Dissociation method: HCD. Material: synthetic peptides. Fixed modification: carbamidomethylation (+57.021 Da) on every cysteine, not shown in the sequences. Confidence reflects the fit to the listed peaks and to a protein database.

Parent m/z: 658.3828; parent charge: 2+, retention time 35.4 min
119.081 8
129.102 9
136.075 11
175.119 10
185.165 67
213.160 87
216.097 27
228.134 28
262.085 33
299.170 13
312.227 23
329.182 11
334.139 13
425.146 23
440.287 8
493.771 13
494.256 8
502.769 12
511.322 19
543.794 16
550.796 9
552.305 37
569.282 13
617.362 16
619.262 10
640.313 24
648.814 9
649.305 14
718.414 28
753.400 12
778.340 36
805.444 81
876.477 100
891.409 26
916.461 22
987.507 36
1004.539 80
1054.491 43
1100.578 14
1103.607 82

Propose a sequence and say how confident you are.
  VIVQASTSELLR: almost certain

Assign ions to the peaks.
175.12 [y1], 617.36 [y5], 718.41 [y6], 805.44 [y7], 876.48 [y8], 1004.54 [y9], 502.77 [y9^2], 1103.61 [y10], 552.31 [y10^2], 213.16 [b2], 312.23 [b3], 440.29 [b4], 511.32 [b5], 987.51 [y9-NH3], 493.77 [y9-H2O^2], 494.26 [y9-NH3^2], 543.79 [y10-NH3^2], 185.17 [a2], 228.13 [int. VQ], 299.17 [int. VQA]